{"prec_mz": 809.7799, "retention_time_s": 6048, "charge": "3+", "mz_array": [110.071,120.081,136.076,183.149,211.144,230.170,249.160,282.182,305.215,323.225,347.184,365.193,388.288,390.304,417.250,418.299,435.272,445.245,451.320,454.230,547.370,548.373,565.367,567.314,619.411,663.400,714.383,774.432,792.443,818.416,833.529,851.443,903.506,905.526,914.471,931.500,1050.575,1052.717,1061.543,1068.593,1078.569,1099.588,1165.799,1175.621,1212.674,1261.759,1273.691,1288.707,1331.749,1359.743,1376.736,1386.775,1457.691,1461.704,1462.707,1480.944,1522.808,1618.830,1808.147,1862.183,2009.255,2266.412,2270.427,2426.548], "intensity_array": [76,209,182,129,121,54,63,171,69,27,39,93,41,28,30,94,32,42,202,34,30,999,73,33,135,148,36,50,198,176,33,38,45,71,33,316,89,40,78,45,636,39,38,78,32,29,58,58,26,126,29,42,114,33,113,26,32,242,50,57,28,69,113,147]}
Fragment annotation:
451.320 y1 +K(+304.21)
548.373 y2 +P
663.400 y3 +D
792.443 y4 +E
905.526 y5 +I
1068.593 y6 +Y
365.193 b3 +NLH
818.416 b7
931.500 b8 +L
1078.569 b9 +F
1175.621 b10 +P
1288.707 b11 +L
1359.743 b12 +A
1522.808 b13 +Y
774.432 y4-H2O
1050.575 y6-H2O
1331.749 y9-H2O
347.184 b3-H2O
914.471 b8-NH3
1061.543 b9-NH3
903.506 a8
183.149 int. PL-CO
211.144 int. PL
282.182 int. PLA
445.245 int. PLAY
454.230 int. PLNE
567.314 int. PLNEL
714.383 int. PLNELF
110.071 immonium H
120.081 immonium F
136.076 immonium Y
305.215 tag ion
Rank 1: NLHPLNELFPLAYIEDPK(+304.21) (firm)
Mods: a TMTpro tag on K18 | Monoisotopic mass: 2426.3170 Da | Precursor error: +0.3 ppm | Matched intensity: 70% | Bonds covered: 12 of 17 | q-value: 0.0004

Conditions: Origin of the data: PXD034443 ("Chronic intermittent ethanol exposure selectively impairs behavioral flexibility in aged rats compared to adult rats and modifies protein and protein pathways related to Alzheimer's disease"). Origin (species): Rattus norvegicus. The sample: material: hippocampus; time: young adult (8 weeks old at start); tmt mix: ethanol gavage and water gavage rats; fraction: 4. Protease for the digest: trypsin. What were the spectra measured on? Q Exactive HF.